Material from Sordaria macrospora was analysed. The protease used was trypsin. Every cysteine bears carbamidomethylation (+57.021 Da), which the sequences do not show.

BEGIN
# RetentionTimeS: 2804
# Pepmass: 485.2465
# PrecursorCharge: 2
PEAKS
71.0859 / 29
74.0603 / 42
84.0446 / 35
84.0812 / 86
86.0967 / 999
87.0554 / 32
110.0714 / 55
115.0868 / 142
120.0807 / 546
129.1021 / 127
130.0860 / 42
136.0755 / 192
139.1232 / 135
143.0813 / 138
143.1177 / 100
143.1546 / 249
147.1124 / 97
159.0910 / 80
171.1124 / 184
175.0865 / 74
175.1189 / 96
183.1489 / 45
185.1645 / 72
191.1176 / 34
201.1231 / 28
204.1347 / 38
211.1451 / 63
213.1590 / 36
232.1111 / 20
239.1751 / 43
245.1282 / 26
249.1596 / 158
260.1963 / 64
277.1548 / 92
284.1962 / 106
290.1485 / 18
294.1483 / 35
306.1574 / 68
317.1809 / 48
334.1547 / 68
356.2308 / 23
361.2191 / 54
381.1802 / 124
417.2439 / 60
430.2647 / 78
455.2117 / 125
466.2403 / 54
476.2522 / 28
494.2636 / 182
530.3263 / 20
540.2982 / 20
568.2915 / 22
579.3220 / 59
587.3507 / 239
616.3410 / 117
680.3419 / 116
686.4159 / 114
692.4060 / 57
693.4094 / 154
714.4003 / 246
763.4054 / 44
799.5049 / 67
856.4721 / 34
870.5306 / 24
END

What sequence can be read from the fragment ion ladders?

Since the precursor at m/z 485.2465 has charge 2+, its neutral mass is 968.478 Da.

The y series is read from the C-terminus and starts from water plus a proton (19.018):
y1 147.1124: +128.0946 = K
y2 294.1483: +147.0359 = M(+15.99)
y3 381.1802: +87.0319 = S
y4 494.2636: +113.0834 = L/I
y5 680.3419: +186.0783 = W
MH+ exceeds the last y ion by 289.14, corresponding to a stretch of undetermined residues

The b-ion series, read from the N-terminus, with a start of 1.007 (one proton):
b2 143.0813: +142.0740 = a mass that would fit A + A
b3 290.1485: +147.0672 = F

Reading, N- to C-terminus: [gap 142.0740]FWLSM[Oxidation]K (unresolved stretches are given as masses). Each L may be isoleucine.

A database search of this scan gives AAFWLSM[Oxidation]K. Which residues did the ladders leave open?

AA accounts for the 142.0740 gap (calc. 142.074).
Whole peptide: calculated 968.479 Da, measured 968.478.

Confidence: 0.99
Matched peaks:
84.0812	Imm-K-NH3
86.0967	Imm-L/I
115.0868	a2
120.0807	Imm-F
129.1021	y1-H2O
130.0860	y1-NH3
143.0813	b2
147.1124	y1
159.0910	Imm-W
290.1485	b3
294.1483	y2
317.1809	y3-CH4SO
381.1802	y3
430.2647	y4-CH4SO
476.2522	y4-H2O
494.2636	y4
616.3410	y5-CH4SO
680.3419	y5
Probable co-eluting peptide: VALVGLGGVGK (2+), giving b2 171.1124, y2 204.1347, b3 284.1962, y5 417.2439, y6 530.3263, y7 587.3507, y8 686.4159, y9 799.5049